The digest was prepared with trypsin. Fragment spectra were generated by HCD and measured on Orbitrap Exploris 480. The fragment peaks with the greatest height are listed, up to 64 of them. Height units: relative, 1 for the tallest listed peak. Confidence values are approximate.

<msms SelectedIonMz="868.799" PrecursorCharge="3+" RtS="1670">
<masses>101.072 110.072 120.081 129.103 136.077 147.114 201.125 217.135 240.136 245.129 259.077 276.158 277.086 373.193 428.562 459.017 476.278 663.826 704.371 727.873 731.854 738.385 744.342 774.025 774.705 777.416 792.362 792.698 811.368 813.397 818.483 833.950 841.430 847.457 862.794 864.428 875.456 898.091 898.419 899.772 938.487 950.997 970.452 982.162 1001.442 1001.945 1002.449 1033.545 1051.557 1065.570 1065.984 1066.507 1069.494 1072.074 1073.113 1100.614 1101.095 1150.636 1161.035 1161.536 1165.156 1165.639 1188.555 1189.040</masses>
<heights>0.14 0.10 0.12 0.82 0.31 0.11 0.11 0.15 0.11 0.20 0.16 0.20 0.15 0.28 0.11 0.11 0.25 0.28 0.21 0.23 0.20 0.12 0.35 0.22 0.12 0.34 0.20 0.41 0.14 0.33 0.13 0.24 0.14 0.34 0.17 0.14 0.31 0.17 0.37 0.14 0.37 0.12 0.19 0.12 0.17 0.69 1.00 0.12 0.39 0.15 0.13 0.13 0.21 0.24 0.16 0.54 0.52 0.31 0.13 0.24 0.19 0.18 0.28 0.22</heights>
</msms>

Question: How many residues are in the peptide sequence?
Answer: 23 residues in total.

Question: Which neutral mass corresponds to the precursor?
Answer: The neutral mass is 2603.375 Da, from (m/z − 1.00728) × 3.

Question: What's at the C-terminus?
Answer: Lysine, written K.

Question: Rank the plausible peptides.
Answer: M[+15.9949]EKGPANPEVKEKVLAYLDTVEK
Confidence in the match: near certain

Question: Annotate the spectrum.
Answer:
129.103: y1-H2O
136.077: Y immonium
147.114: y1
259.077: b2-H2O
276.158: y2
277.086: b2
476.278: y4
663.826: b12^2
704.371: y6
727.873: b13^2
744.342: b7
777.416: b14^2
833.950: b15^2
862.794: precursor-H2O^3
938.487: y8
950.997: b17^2
970.452: b9
1033.545: y9-H2O
1051.557: y9
1069.494: b10
1072.074: y19^2
1100.614: y20^2
1150.636: y10